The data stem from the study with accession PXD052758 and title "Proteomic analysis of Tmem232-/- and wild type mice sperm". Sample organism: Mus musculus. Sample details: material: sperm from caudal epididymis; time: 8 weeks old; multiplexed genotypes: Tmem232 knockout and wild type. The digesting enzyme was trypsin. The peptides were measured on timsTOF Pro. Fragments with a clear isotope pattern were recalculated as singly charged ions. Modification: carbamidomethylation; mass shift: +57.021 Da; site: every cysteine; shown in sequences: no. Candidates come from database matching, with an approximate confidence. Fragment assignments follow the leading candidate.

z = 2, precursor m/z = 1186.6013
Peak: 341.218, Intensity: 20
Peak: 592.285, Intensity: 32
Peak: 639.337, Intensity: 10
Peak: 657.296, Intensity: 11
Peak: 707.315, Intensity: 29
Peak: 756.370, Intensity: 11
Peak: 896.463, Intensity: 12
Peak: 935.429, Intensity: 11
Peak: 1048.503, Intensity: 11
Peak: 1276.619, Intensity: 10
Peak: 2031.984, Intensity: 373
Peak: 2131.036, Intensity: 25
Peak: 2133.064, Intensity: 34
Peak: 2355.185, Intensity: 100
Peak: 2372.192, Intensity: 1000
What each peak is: y5 at 592.285; y6 +D at 707.315; y8 +EV at 935.429; y9 +L at 1048.503; y11 +ID at 1276.619; y18 at 2031.984; y19 +V at 2131.036; b3 +QLV at 341.218; b8 at 896.463; prec at 2372.192
Top hit: QLVPQCGLTVIDLEVDGTCVR
Posterior probability: 0.90
Mods: only the fixed ones; Formula: C100H170N28O34S2; Precursor error: +0.2 ppm; Share of listed intensity explained: 90%; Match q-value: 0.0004; Protein match: Pyridoxal-dependent decarboxylase domain-containing protein 1 (Pdxdc1, Q99K01); Order not shown by the fragments: Q1-L2, P4-L8, T9-V10, I11-D12, E14-V15, G17-R21